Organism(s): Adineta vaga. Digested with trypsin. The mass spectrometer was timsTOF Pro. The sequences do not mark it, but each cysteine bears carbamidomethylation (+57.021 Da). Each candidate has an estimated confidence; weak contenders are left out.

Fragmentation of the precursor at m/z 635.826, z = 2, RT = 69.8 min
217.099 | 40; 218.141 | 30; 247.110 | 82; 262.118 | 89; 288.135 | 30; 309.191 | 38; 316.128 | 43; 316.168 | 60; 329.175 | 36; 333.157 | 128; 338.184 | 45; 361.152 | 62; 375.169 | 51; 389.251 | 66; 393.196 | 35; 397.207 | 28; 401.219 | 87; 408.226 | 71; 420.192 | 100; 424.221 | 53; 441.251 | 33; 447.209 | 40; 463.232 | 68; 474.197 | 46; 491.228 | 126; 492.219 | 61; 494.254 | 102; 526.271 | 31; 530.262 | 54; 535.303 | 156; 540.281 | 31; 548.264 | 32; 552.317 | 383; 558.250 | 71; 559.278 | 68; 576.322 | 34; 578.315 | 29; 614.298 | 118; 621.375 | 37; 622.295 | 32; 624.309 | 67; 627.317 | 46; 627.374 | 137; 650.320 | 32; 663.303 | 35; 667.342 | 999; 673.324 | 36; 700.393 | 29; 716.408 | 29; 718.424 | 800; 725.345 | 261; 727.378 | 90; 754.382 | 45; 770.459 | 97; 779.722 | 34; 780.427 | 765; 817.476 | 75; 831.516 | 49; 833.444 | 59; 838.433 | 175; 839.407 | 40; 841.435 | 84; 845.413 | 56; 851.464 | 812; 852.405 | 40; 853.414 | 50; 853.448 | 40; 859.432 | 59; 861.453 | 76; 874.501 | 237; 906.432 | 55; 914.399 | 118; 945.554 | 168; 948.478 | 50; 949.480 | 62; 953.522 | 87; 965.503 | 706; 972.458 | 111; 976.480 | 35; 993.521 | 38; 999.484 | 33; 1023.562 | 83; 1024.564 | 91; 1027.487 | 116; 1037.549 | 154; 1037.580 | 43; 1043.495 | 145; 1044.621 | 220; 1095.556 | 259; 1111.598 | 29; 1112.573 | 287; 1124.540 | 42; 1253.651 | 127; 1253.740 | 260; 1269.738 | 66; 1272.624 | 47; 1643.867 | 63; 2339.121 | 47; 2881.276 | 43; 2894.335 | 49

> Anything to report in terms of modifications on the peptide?
The answer is no.

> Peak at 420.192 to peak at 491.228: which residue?
The gap comes to 71.036. The residue that fits is alanine (A), residue mass 71.037.

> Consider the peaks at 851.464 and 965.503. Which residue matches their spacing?
Peak-to-peak difference 114.039; matches asparagine (N), residue mass 114.043.

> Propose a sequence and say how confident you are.
SAFNALDYLTR
Match probability: 99%

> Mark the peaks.
m/z 262.118: int. FN
m/z 288.135: b3-H2O
m/z 333.157: int. AFN
m/z 389.251: y3
m/z 420.192: b4
m/z 463.232: a5
m/z 474.197: b5-NH3
m/z 491.228: b5
m/z 552.317: y4
m/z 627.317: precursor-NH3++
m/z 650.320: y5-NH3
m/z 667.342: y5
m/z 780.427: y6
m/z 833.444: y7-H2O
m/z 851.464: y7
m/z 948.478: y8-NH3
m/z 965.503: y8
m/z 1095.556: y9-NH3
m/z 1112.573: y9

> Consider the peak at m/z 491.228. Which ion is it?
The signal at m/z 491.228 corresponds to b5, namely the first 5 residues (SAFNA), charge 1+.